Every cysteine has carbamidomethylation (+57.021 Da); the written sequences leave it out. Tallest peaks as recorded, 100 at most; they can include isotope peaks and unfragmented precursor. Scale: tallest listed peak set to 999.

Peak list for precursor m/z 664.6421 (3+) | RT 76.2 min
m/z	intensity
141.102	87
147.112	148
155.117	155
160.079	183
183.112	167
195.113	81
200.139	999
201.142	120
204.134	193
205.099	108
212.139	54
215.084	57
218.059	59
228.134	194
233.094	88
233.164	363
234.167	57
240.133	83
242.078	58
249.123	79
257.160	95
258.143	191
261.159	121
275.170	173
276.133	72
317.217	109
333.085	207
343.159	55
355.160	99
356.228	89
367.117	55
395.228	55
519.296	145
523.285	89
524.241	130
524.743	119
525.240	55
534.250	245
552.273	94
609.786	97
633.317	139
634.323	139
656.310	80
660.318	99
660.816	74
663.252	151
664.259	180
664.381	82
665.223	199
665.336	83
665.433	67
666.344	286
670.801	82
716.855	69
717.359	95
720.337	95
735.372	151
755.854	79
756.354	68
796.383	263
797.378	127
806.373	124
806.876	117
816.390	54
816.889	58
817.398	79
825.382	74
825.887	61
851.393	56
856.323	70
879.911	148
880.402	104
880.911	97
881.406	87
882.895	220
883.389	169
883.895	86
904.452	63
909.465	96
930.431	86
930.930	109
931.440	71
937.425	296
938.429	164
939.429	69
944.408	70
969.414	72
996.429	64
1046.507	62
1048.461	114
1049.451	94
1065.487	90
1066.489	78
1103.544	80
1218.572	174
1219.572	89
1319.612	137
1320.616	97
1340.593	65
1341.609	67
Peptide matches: {"NIDGCLTN[Deamidated]GHIYVSGDQK": 0.99}
Modified residues: deamidation on N8 | Calculated mass: 1990.9055 Da | Intensity explained: 40% | Bond coverage: 12 of 17 | Species: Homo sapiens
Peak labels: 147.112 = y1, 200.139 = a2, 201.142 = a2 13C, 228.134 = b2, 257.160 = y2-18, 258.143 = y2-17, 275.170 = y2, 333.085 = int. DGC, 343.159 = b3, 534.250 = y5, 552.273 = y10^2, 609.786 = y11^2, 633.317 = y6, 660.318 = y12^2, 660.816 = y12^2 13C, 716.855 = y13^2, 717.359 = y13^2 13C, 796.383 = y7, 825.382 = y15^2, 825.887 = y15^2 13C, 882.895 = y16^2, 883.389 = y16^2 13C, 883.895 = y16^2 13C2, 909.465 = y8, 930.431 = y17-18^2, 930.930 = y17-17^2, 1103.544 = y10, 1218.572 = y11, 1219.572 = y11 13C, 1319.612 = y12, 1320.616 = y12 13C

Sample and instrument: Sample from Homo sapiens. Dissociation method: HCD.